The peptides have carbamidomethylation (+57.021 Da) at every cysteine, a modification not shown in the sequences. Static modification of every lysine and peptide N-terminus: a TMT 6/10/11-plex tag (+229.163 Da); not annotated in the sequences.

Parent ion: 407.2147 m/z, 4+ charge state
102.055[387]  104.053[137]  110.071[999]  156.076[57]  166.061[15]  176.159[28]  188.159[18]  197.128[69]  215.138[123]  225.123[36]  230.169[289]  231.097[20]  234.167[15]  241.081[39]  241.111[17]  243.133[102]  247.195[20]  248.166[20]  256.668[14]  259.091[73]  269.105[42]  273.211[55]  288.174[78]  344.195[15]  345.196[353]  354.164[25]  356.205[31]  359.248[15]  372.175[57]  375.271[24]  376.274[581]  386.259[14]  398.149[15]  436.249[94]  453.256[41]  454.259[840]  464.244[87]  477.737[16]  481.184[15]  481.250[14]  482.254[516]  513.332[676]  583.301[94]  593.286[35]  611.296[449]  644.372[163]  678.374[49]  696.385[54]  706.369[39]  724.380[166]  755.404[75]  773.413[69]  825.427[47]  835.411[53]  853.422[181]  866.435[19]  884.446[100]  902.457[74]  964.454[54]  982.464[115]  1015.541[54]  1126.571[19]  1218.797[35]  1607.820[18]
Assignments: {"102.055": "imm. E", "104.053": "imm. M", "110.071": "imm. H", "215.138": "EL-CO internal", "225.123": "EL-H2O internal", "230.169": "whole tag", "231.097": "EE-CO internal", "241.081": "EE-H2O internal", "241.111": "MH-CO internal", "243.133": "EL internal", "259.091": "EE internal", "269.105": "MH internal", "345.196": "b1", "354.164": "ELE-H2O internal", "359.248": "y1-NH3", "372.175": "ELE internal", "376.274": "y1", "398.149": "EMH internal", "454.259": "a2", "464.244": "b2-H2O", "482.254": "b2", "513.332": "y2", "583.301": "a3", "593.286": "b3-H2O", "611.296": "b3", "644.372": "y3", "696.385": "a4", "706.369": "b4-H2O", "724.380": "b4", "755.404": "y4-H2O", "773.413": "y4", "825.427": "a5", "835.411": "b5-H2O", "853.422": "b5", "884.446": "y5-H2O", "902.457": "y5", "964.454": "b6-H2O", "982.464": "b6", "1015.541": "y6", "1126.571": "y7-H2O"}
Leading candidate: DHELEEMHK
Posterior probability: 0.99
Calculated monoisotopic mass: 1624.8285 Da
Precursor error: +0.7 ppm
Bond coverage: 8 of 8
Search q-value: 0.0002
Species: Nematostella vectensis
Precursor neutral mass: 1624.830 Da

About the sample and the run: Derived from Nematostella vectensis. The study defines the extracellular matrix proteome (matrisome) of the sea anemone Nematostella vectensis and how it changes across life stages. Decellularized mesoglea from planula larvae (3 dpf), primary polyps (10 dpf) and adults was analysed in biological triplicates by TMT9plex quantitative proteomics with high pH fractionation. Peptides were generated by digestion with trypsin. Instrument | Q Exactive.